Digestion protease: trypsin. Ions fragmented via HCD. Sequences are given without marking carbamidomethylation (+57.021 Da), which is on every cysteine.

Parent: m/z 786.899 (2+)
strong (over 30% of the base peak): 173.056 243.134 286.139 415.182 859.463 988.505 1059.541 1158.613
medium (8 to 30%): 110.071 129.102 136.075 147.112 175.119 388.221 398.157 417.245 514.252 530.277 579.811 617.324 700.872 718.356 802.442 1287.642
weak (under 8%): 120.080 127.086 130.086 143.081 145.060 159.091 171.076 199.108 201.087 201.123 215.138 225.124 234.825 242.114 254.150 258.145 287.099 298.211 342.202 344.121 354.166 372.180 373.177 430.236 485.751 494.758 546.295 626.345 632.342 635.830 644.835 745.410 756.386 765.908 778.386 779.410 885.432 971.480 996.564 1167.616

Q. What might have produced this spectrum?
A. [Carbamyl]-ELEVAEGGKAELER
Confidence in the match: 99%

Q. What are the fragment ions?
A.
1059.541 → y(10)
173.056 → b(1)
415.182 → b(3)
286.139 → b(2)
859.463 → y(8)
243.134 → int(LE)
988.505 → y(9)
1158.613 → y(11)
175.119 → y(1)
514.252 → b(4)
617.324 → y(5)
530.277 → y(10)^2+
1287.642 → y(12)
579.811 → y(11)^2+
802.442 → y(7)
700.872 → y(13)^2+
417.245 → y(3)
145.060 → a(1)
494.758 → y(9)^2+
215.138 → int(LE-CO)
485.751 → y(9)-H2O^2+
258.145 → a(2)
778.386 → precursor-NH3^2+
225.124 → int(LE-H2O)
430.236 → y(8)^2+
201.087 → int(AE)
546.295 → y(4)
971.480 → y(9)-NH3
342.202 → int(LEV)

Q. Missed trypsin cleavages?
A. 1 missed: after K9.